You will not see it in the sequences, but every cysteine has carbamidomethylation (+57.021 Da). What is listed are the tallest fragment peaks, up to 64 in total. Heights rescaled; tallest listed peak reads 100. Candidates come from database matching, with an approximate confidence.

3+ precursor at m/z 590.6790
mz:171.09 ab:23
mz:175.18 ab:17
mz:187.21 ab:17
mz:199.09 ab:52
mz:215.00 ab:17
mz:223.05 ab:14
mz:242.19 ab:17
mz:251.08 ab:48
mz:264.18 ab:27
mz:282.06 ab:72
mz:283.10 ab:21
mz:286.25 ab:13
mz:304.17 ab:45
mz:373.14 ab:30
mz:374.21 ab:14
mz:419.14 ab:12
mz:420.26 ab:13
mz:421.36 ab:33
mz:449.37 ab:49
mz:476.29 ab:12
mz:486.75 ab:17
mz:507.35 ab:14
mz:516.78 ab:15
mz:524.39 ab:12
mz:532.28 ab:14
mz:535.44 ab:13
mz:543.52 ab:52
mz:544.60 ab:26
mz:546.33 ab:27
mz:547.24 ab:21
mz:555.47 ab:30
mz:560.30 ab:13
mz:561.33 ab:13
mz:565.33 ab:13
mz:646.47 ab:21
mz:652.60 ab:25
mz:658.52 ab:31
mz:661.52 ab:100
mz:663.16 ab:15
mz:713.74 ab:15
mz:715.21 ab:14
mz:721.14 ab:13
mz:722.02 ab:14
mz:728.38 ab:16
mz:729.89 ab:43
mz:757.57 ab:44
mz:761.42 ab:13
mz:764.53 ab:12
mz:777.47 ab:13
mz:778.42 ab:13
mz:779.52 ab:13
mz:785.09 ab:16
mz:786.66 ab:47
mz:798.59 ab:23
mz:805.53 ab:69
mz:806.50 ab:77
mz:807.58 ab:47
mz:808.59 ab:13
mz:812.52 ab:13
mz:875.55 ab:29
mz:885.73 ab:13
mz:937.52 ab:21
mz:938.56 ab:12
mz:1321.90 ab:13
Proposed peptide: VVLHPDHSKVDIGLIK, 99%
Mods: none | Theoretical neutral mass: 1769.0200 Da | Bond coverage: 12 of 15 | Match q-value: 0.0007 | Residues whose order the peaks leave open: I12-G13
Peak annotations:
mz:171.09 ab:23 a2
mz:175.18 ab:17 ?
mz:187.21 ab:17 y3(2+)
mz:199.09 ab:52 b2
mz:215.00 ab:17 ?
mz:223.05 ab:14 ?
mz:242.19 ab:17 y2-18
mz:251.08 ab:48 ?
mz:264.18 ab:27 ?
mz:282.06 ab:72 ?
mz:283.10 ab:21 ?
mz:286.25 ab:13 ?
mz:304.17 ab:45 ?
mz:373.14 ab:30 y3
mz:374.21 ab:14 ?
mz:419.14 ab:12 ?
mz:420.26 ab:13 ?
mz:421.36 ab:33 ?
mz:449.37 ab:49 b4
mz:476.29 ab:12 ?
mz:486.75 ab:17 y9(2+)
mz:507.35 ab:14 b9(2+)
mz:516.78 ab:15 ?
mz:524.39 ab:12 ?
mz:532.28 ab:14 ?
mz:535.44 ab:13 ?
mz:543.52 ab:52 y5
mz:544.60 ab:26 ?
mz:546.33 ab:27 b5
mz:547.24 ab:21 ?
mz:555.47 ab:30 y10(2+)
mz:560.30 ab:13 ?
mz:561.33 ab:13 ?
mz:565.33 ab:13 ?
mz:646.47 ab:21 ?
mz:652.60 ab:25 y12-18(2+)
mz:658.52 ab:31 y6
mz:661.52 ab:100 b6 or y12(2+)
mz:663.16 ab:15 ?
mz:713.74 ab:15 ?
mz:715.21 ab:14 ?
mz:721.14 ab:13 y13-18(2+)
mz:722.02 ab:14 ?
mz:728.38 ab:16 ?
mz:729.89 ab:43 y13(2+)
mz:757.57 ab:44 y7
mz:761.42 ab:13 ?
mz:764.53 ab:12 ?
mz:777.47 ab:13 ?
mz:778.42 ab:13 ?
mz:779.52 ab:13 ?
mz:785.09 ab:16 ?
mz:786.66 ab:47 y14(2+)
mz:798.59 ab:23 b7
mz:805.53 ab:69 ?
mz:806.50 ab:77 ?
mz:807.58 ab:47 ?
mz:808.59 ab:13 ?
mz:812.52 ab:13 b15(2+)
mz:875.55 ab:29 ?
mz:885.73 ab:13 y8
mz:937.52 ab:21 ?
mz:938.56 ab:12 ?
mz:1321.90 ab:13 y12

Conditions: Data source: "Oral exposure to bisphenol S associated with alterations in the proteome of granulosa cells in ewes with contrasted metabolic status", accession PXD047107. Source organism: Ovis aries. Protease for the digest: trypsin. Instrument of acquisition: LTQ Orbitrap Velos. Low-resolution MS/MS; allow 0.5 m/z on fragment masses.